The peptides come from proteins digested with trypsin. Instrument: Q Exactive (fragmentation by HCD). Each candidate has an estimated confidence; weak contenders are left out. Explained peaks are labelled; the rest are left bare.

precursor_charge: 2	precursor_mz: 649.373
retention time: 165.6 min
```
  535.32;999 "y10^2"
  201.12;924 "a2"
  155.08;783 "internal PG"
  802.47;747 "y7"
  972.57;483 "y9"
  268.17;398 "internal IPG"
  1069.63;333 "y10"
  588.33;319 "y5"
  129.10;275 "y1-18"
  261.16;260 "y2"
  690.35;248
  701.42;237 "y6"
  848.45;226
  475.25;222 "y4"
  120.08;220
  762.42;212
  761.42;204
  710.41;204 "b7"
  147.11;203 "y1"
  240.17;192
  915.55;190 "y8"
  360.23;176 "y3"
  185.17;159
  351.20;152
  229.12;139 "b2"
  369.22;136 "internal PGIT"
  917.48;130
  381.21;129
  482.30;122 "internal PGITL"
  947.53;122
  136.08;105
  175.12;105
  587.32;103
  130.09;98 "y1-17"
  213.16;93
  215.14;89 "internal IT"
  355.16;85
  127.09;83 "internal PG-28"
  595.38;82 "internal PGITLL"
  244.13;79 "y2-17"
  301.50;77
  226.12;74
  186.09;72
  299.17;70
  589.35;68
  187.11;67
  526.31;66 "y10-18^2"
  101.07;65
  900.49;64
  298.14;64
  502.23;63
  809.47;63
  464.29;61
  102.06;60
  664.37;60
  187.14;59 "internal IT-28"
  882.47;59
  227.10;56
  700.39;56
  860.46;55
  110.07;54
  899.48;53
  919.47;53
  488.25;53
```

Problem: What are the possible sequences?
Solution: N(deam)IPGITLLDVNK
Probability correct: 0.98

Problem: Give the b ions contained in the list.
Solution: b2 and b7.

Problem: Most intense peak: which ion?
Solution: For m/z 535.32, the assignment is y10^2: the last 10 residues (PGITLLDVNK), charge 2+.